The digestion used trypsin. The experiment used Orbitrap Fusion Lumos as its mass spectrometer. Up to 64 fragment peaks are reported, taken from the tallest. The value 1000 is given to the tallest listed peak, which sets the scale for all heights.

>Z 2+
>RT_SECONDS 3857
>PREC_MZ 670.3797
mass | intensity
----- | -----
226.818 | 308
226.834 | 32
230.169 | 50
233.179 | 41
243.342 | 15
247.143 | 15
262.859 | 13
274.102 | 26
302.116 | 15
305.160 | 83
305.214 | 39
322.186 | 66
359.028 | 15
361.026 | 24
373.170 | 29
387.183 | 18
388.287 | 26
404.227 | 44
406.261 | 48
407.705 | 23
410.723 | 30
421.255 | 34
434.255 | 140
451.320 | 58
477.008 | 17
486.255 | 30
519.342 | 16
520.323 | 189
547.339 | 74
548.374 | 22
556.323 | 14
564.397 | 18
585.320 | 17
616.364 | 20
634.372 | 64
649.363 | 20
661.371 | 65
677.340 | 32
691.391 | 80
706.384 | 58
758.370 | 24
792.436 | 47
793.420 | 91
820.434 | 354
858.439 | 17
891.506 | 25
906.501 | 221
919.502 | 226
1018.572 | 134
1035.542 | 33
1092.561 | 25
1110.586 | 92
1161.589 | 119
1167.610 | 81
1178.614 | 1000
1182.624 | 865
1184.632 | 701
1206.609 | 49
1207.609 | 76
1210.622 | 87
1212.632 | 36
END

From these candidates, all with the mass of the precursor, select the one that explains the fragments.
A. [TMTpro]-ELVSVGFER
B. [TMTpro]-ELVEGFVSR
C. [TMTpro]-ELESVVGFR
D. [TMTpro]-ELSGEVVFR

D

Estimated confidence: near certain
Peak labels: {"274.102": "SGE internal", "305.160": "y2-NH3", "305.214": "tag ion", "322.186": "y2", "373.170": "SGEV internal", "387.183": "LSGE internal", "404.227": "y3-NH3", "406.261": "a1", "421.255": "y3", "434.255": "b1", "519.342": "a2", "520.323": "y4", "547.339": "b2", "616.364": "b3-H2O", "634.372": "b3", "649.363": "y5", "661.371": "parent-H2O(2+)", "691.391": "b4", "706.384": "y6", "792.436": "a5", "793.420": "y7", "820.434": "b5", "891.506": "a6", "906.501": "y8", "919.502": "b6", "1018.572": "b7"}